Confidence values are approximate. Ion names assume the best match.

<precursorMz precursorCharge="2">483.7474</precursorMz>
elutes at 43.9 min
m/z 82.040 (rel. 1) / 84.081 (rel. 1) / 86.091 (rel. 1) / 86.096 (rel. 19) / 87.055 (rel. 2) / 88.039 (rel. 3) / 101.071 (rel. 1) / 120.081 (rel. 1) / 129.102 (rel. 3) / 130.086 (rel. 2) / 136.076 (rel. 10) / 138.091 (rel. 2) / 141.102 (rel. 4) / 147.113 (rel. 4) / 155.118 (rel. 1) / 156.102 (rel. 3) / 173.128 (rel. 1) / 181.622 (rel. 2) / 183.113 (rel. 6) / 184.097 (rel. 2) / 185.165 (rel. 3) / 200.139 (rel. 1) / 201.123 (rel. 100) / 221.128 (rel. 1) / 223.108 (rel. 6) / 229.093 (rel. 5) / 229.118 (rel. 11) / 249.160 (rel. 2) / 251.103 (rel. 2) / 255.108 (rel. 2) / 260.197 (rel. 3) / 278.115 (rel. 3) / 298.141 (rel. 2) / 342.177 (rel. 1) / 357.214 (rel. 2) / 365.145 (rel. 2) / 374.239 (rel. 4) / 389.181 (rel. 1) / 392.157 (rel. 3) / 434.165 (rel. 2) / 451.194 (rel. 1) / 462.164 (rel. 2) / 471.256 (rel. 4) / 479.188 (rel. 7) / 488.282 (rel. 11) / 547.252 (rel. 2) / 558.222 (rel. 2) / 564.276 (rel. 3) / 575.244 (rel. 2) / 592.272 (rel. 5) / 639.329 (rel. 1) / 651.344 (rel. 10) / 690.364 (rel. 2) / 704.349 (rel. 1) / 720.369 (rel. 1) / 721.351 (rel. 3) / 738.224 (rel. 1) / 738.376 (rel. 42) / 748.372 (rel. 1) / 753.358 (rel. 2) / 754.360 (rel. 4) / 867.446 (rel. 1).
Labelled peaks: {"a2": 201.123, "y6": 738.376, "immonium L/I": 86.096, "y4": 488.282, "b2": 229.118, "y5": 651.344, "immonium Y": 136.076, "int(SYNN)": 479.188, "int(SY-CO)": 223.108, "int(NN)": 229.093, "y3": 374.239, "y4-NH3": 471.256, "y1": 147.113, "y2": 260.197, "y6-NH3": 721.351, "y1-H2O": 129.102, "int(YN)": 278.115, "int(YNN)": 392.157, "a1": 88.039, "int(SY)": 251.103, "y3-NH3": 357.214, "y1-NH3": 130.086, "b3-H2O": 298.141, "int(SYN)": 365.145, "b5-H2O": 575.244, "immonium N": 87.055, "int(NNL)": 342.177, "immonium K-NH3": 84.081, "y6-H2O": 720.369}
Match: DLSYNNLK
Match confidence: 99%
Not ruled out: none
PTMs: none | Calculated monoisotopic mass: 965.4818 Da | Explained intensity: 80% | Bond coverage: 6 of 7 | Neutral mass: 965.480 Da | Order not fixed by the main ion series: D1-L2

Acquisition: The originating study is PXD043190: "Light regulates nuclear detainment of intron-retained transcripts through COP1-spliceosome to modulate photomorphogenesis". The sample was taken from Arabidopsis thaliana. Experimental condition: genotype: DCS1 overexpression (YFP tag); treatment: immunoprecipitation bait DCS1 (YFP tag). Proteolysis: trypsin. Instrument used: Orbitrap Fusion. Fragmentation used: HCD.